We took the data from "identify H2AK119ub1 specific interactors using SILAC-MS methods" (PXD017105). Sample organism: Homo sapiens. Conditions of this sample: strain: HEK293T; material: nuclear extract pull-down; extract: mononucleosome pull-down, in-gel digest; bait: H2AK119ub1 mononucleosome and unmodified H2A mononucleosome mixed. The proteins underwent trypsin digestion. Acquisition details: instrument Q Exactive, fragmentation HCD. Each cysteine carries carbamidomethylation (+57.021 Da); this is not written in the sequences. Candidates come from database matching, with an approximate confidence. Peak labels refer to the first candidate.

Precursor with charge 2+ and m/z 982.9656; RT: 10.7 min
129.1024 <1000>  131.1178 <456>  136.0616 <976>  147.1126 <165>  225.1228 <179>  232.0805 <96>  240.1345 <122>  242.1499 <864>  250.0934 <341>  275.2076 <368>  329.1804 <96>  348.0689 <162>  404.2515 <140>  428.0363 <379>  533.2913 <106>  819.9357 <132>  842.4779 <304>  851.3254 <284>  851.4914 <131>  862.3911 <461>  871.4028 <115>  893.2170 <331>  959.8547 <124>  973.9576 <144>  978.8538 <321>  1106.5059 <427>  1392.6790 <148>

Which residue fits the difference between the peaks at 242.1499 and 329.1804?
A residue mass of 87.0320, that of serine (S), matches the observed gap of 87.0305.

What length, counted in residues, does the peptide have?
Length: 17 residues.

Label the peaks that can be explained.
{"147.1126": "y1 +K", "275.2076": "y2 +K", "404.2515": "y3 +E", "533.2913": "y4 +E", "1106.5059": "y9", "1392.6790": "y12 +SAK", "862.3911": "y15(2+) +SED", "242.1499": "b2 +LQ", "329.1804": "b3 +S", "129.1024": "y1-H2O", "225.1228": "b2-NH3", "973.9576": "precursor-H2O(2+)"}

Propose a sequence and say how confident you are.
LQSEDSAKTEEVDEEKK (prob. 0.99)